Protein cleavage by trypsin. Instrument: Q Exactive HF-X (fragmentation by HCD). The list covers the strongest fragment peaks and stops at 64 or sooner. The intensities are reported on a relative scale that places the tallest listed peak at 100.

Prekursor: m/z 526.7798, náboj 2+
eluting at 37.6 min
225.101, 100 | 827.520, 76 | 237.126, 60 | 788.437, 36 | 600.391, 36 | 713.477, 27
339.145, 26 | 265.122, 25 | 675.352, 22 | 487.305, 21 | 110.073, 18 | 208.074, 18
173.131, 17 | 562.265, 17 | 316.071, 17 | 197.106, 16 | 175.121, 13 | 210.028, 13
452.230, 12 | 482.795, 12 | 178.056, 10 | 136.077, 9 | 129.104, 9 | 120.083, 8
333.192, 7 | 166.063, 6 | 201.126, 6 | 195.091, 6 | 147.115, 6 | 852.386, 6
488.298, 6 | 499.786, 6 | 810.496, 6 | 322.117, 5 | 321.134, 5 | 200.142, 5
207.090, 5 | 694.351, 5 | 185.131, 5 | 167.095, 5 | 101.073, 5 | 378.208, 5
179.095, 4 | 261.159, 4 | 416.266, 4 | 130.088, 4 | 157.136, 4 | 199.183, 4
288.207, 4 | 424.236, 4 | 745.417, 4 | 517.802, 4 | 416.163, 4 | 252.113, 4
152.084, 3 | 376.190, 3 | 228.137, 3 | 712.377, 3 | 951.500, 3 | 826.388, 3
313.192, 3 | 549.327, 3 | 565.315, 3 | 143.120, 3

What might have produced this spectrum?
TYLINDASR [very high, 99%]

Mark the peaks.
[(175.121, "y1"), (333.192, "y3"), (562.265, "y5"), (675.352, "y6"), (788.437, "y7"), (951.500, "y8"), (265.122, "b2"), (378.208, "b3"), (237.126, "a2"), (136.077, "imm Y")]
Probable co-eluting peptide: SHNIIAQLR (2+, m/z 526.31): b2 225.101, y2 288.207, b3 339.145, y3 416.266, b4 452.230, y4 487.305, b5 565.315, y5 600.391, y6 713.477, y7 827.520